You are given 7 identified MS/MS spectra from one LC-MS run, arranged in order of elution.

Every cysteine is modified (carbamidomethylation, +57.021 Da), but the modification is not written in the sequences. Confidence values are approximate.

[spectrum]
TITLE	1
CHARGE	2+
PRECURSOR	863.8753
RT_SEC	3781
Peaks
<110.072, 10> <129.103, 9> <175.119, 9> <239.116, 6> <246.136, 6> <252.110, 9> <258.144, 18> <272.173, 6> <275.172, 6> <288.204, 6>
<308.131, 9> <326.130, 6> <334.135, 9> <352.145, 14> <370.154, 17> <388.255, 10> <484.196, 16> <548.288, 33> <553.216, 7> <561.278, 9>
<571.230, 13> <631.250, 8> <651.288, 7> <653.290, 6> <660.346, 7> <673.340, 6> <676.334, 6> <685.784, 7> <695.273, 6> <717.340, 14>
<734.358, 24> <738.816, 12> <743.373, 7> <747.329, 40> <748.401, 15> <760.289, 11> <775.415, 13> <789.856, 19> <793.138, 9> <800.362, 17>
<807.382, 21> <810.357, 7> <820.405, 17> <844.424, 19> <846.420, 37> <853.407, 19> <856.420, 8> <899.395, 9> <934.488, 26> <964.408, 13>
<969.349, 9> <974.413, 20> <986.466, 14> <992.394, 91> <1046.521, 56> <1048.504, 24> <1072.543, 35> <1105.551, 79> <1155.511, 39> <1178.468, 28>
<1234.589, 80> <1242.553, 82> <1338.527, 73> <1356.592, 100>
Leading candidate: MTHNSYEEWCIQK picked at isotope +1 [99%]
Monoisotopic mass: 1724.7287 Da
Protein: p97 protein (BN1205_055600, B9QIN9)
Protein positions: 745-757
Measured neutral mass: 1725.736 Da (M+1 peak)
Annotated peaks:
110.07: Imm-H
129.10: y1-H2O+
239.12: internal-TH
252.11: internal-HN
258.14: y2-NH3+
275.17: y2+
352.15: b3-H2O+
370.15: b3+
388.26: y3+
484.20: b4+
548.29: y4+
553.22: b5-H2O+
571.23: b5+
717.34: y5-NH3+
734.36: y5+
738.82: y11-NH3++
747.33: y11++
992.39: b8+
1155.51: y8+
1178.47: b9+
1242.55: y9+
1356.59: y10+

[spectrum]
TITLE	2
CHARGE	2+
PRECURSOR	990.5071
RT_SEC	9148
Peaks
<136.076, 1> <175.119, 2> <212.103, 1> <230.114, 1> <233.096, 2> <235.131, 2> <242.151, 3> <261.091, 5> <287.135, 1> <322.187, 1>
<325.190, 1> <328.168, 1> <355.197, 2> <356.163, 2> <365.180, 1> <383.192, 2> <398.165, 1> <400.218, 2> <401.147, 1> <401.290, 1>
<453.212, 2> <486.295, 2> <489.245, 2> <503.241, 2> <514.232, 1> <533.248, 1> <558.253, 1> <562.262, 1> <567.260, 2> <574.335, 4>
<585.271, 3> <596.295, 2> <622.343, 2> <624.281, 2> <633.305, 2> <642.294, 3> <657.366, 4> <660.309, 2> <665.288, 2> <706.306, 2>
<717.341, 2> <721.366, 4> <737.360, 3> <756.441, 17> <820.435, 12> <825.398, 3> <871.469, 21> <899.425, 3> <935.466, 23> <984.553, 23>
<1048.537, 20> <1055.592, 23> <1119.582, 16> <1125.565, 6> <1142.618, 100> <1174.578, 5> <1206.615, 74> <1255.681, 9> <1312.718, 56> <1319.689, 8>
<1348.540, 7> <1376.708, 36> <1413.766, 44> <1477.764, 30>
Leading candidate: EMIQTGISAIDVM[Oxidation]NSVVR picked at isotope +1 [99%]
Monoisotopic mass: 1977.9863 Da
Protein: Vacuolar proton pump subunit B (BN1205_070070, B9PQR4)
Protein positions: 151-168
Measured neutral mass: 1979.000 Da (M+1 peak)
Annotated peaks:
175.12: y1+
233.10: a2+
261.09: b2+
287.14: internal-QTG
356.16: b3-H2O+
400.22: internal-IQTG
574.34: y5+
585.27: b5-H2O+
642.29: b6-H2O+
657.37: y6-CH4SO+
660.31: b6+
721.37: y6+
756.44: y7-CH4SO+
820.44: y7+
871.47: y8-CH4SO+
935.47: y8+
984.55: y9-CH4SO+
1048.54: y9+
1055.59: y10-CH4SO+
1119.58: y10+
1142.62: y11-CH4SO+
1206.62: y11+
1312.72: y13-CH4SO+
1319.69: y12+
1376.71: y13+
1413.77: y14-CH4SO+
1477.76: y14+

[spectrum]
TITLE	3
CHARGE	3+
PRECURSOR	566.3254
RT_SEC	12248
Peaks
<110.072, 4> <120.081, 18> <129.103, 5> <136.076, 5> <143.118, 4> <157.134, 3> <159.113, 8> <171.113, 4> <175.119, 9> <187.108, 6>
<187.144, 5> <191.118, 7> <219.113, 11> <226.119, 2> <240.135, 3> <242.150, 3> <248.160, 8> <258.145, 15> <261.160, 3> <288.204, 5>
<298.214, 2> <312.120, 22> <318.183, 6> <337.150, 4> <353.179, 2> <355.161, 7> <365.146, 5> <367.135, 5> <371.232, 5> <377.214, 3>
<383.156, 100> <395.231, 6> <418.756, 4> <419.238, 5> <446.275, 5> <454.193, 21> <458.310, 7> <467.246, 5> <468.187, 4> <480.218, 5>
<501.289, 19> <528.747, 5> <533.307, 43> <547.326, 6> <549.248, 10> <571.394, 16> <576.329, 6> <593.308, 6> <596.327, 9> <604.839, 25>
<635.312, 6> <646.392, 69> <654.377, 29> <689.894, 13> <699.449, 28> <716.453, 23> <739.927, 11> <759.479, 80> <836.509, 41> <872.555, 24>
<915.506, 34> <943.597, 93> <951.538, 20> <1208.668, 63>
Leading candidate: FAVAVGSLDHQLGLLR picked at isotope +1 [99%]
Monoisotopic mass: 1694.9468 Da
Protein: Uncharacterized protein (BN1205_067910, B9Q850)
Protein positions: 1903-1918
Measured neutral mass: 1695.954 Da (M+1 peak)
Annotated peaks:
110.07: Imm-H
120.08: Imm-F
175.12: y1+
191.12: a2+
219.11: b2+
240.14: internal-GSL-H2O
242.15: internal-AVA
258.15: internal-GSL
288.20: y2+
318.18: b3+
418.76: y7++
458.31: y4+
571.39: y5+
576.33: y10++
596.33: y11-NH3++
604.84: y11++
654.38: y12++
689.89: y13++
699.45: y6+
836.51: y7+
951.54: y8+
1208.67: y11+

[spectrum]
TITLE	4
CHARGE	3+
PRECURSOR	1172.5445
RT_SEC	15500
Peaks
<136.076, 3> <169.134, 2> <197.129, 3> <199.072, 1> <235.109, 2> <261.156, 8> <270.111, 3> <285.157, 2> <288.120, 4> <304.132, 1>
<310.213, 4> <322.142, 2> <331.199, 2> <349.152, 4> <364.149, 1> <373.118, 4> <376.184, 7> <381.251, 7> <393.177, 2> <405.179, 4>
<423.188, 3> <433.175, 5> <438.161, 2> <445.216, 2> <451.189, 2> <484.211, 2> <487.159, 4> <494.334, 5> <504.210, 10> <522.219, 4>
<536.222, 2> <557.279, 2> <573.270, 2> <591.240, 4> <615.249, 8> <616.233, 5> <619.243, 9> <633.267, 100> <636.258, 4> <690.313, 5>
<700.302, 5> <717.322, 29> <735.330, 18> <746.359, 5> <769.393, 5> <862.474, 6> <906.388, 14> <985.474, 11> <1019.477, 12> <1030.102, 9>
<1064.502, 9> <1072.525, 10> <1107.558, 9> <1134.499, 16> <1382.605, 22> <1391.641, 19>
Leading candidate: ESAYANVPVIALCDTDSPLEHVDICIPCN[Deamidated]NK [85%] / ESAYANVPVIALCDTDSPLEHVDICIPCNN[Deamidated]K [5%]
These differ only in where the modification sits.
Monoisotopic mass: 3514.6055 Da
Protein: Small ribosomal subunit protein uS2 (Q8MPF7)
Protein positions: 137-167
Measured neutral mass: 3514.612 Da
Annotated peaks for the first candidate:
136.08: Imm-Y
169.13: internal-VP-CO
197.13: internal-VP
199.07: b2-H2O+
235.11: internal-AY
261.16: y2+
270.11: b3-H2O+
285.16: internal-ANV
288.12: b3+
304.13: internal-SAY-H2O
310.21: internal-PVI
322.14: internal-SAY
349.15: internal-YAN
373.12: internal-PCN[Deamidated]
376.18: y3+
381.25: internal-PVIA
393.18: internal-SAYA
423.19: a4+
433.18: b4-H2O+
451.19: b4+
487.16: internal-PCN[Deamidated]N
494.33: internal-PVIAL
504.21: b5-H2O+
522.22: b5+
536.22: y4+
616.23: y5-NH3+
619.24: b6-NH3+
633.27: y5+
636.26: b6+
717.32: b7-H2O+
735.33: b7+
746.36: y6+
906.39: y7+
1019.48: y8+
1134.50: y9+

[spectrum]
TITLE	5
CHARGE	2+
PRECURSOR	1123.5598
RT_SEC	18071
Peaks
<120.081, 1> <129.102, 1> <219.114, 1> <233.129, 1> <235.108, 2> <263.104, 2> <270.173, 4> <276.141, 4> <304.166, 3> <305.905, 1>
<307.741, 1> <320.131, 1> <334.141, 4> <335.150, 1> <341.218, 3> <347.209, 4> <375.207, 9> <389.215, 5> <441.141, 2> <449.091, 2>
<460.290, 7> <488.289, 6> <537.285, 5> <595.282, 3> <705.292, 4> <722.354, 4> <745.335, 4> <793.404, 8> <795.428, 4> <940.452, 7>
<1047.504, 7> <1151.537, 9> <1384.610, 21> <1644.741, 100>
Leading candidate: IAFGVIPYGTGNDFANAFGWK picked at isotope +1 [90%]
Monoisotopic mass: 2244.1004 Da
Measured neutral mass: 2245.105 Da (M+1 peak)
Annotated peaks:
120.08: Imm-F
129.10: y1-H2O+
304.17: internal-FGV
389.22: b4+
460.29: a5+
488.29: b5+
537.29: y4+
722.35: y6+
793.40: y7+
940.45: y8+
1151.54: y10-H2O+
1384.61: y13+
1644.74: y15+

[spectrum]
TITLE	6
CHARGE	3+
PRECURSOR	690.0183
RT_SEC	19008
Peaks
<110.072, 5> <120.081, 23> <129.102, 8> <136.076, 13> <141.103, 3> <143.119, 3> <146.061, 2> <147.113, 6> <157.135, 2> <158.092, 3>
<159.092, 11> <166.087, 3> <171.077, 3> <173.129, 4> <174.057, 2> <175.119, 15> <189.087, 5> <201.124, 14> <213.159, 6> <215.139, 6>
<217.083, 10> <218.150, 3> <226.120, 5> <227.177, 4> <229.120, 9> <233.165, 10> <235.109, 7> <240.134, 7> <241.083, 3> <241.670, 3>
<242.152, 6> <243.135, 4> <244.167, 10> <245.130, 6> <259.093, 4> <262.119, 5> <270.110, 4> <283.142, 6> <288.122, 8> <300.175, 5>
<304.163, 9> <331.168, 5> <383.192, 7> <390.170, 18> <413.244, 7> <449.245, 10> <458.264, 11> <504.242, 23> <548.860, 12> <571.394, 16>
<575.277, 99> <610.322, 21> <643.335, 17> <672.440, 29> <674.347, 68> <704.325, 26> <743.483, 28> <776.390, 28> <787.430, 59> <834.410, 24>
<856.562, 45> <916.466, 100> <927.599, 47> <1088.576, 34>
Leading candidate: SEAFSSLLWQELVAAEER picked at isotope +3 [99%]
Monoisotopic mass: 2064.0164 Da
Measured neutral mass: 2067.033 Da (M+3 peak)
Annotated peaks:
120.08: Imm-F
158.09: y1-NH3+
159.09: Imm-W
173.13: internal-SL-CO
175.12: y1+
189.09: a2+
201.12: internal-SL
213.16: internal-LV
215.14: internal-EL-CO
217.08: b2+
227.18: internal-LL
235.11: internal-FS
241.08: internal-EE-H2O
242.15: internal-VAA
243.14: internal-EL
259.09: internal-EE
270.11: b3-H2O+
288.12: b3+
304.16: y2+
504.24: y4+
575.28: y5+
674.35: y6+
704.33: b7-H2O+
787.43: y7+
916.47: y8+

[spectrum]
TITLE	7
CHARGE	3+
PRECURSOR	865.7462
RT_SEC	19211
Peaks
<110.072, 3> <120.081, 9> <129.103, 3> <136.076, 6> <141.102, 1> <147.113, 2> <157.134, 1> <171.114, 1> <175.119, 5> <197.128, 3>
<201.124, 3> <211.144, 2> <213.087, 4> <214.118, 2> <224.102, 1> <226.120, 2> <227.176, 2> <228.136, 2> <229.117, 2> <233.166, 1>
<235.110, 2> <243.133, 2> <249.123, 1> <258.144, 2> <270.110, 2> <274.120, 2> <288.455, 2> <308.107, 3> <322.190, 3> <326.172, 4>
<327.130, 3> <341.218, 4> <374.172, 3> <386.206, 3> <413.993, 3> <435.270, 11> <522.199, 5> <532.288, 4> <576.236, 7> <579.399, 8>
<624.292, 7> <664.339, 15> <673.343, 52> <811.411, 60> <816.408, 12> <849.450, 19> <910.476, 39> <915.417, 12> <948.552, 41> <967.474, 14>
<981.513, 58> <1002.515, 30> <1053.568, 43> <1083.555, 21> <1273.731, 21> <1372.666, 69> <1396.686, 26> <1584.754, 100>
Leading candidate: FCQTFNLVPN[Deamidated]GGGGYAVFNDIFR picked at isotope +1 [90%]
Monoisotopic mass: 2593.2060 Da
Protein: Nuclear transport factor 2 (BN1205_022200, B9PGA4)
Protein positions: 99-121
Measured neutral mass: 2594.217 Da (M+1 peak)
Annotated peaks:
120.08: Imm-F
136.08: Imm-Y
171.11: internal-AV
175.12: y1+
197.13: internal-VP
201.12: internal-DI-CO
213.09: internal-PN[Deamidated]
228.14: internal-NL
229.12: internal-DI
235.11: internal-YA
249.12: internal-TF
270.11: internal-PN[Deamidated]G
308.11: b2+
322.19: y2+
327.13: internal-PN[Deamidated]GG
435.27: y3+
532.29: y4-H2O+
664.34: y5+
811.41: y6+
910.48: y7+
981.51: y8+
1372.67: y13+
1584.75: y15+

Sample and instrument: The study's record names Homo sapiens and Toxoplasma gondii RH. Conditions of this sample: strain: RH AP2XII-1 mAID / AP2XI-2 mAID; material: infected human foreskin fibroblast cells; genotype: AP2XII-1 and AP2XI-2 conditional double knockdown (auxin-inducible degron); treatment: indole-3-acetic acid (AP2 depletion); time: 48 h; medium: DMEM with 10% fetal bovine serum. Proteins were cut into peptides with trypsin. MS used: Q Exactive HF.